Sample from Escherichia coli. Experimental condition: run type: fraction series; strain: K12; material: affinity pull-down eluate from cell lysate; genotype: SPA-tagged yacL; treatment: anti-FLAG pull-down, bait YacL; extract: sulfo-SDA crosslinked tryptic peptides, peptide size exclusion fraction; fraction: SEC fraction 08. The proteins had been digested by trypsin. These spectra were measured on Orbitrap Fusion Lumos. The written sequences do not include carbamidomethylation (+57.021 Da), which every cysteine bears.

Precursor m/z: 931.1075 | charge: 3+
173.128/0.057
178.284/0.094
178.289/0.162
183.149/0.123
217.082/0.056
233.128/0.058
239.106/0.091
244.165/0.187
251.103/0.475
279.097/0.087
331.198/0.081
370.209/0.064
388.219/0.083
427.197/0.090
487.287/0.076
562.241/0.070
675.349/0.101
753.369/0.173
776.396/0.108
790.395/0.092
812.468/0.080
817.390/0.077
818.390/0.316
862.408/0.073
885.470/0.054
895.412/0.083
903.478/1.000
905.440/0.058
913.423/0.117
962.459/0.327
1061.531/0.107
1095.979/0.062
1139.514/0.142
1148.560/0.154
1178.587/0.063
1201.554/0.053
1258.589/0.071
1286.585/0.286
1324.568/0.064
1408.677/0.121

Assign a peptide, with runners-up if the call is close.
* TDTFLFHYNFPPYSVGETGMVGSPK [99%]

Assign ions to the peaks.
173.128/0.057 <unknown>
178.284/0.094 <unknown>
178.289/0.162 <unknown>
183.149/0.123 <unknown>
217.082/0.056 <b2>
233.128/0.058 <unknown>
239.106/0.091 <unknown>
244.165/0.187 <y2>
251.103/0.475 <internal YS>
279.097/0.087 <unknown>
331.198/0.081 <y3>
370.209/0.064 <y4-18>
388.219/0.083 <y4>
427.197/0.090 <unknown>
487.287/0.076 <y5>
562.241/0.070 <internal FHYN>
675.349/0.101 <y7>
753.369/0.173 <y15^2+>
776.396/0.108 <y8>
790.395/0.092 <unknown>
812.468/0.080 <unknown>
817.390/0.077 <unknown>
818.390/0.316 <y16-17^2+>
862.408/0.073 <b7>
885.470/0.054 <unknown>
895.412/0.083 <unknown>
903.478/1.000 <unknown>
905.440/0.058 <y9>
913.423/0.117 <unknown>
962.459/0.327 <y10>
1061.531/0.107 <y11>
1095.979/0.062 <unknown>
1139.514/0.142 <b9>
1148.560/0.154 <y12>
1178.587/0.063 <unknown>
1201.554/0.053 <unknown>
1258.589/0.071 <a10>
1286.585/0.286 <b10>
1324.568/0.064 <unknown>
1408.677/0.121 <y14>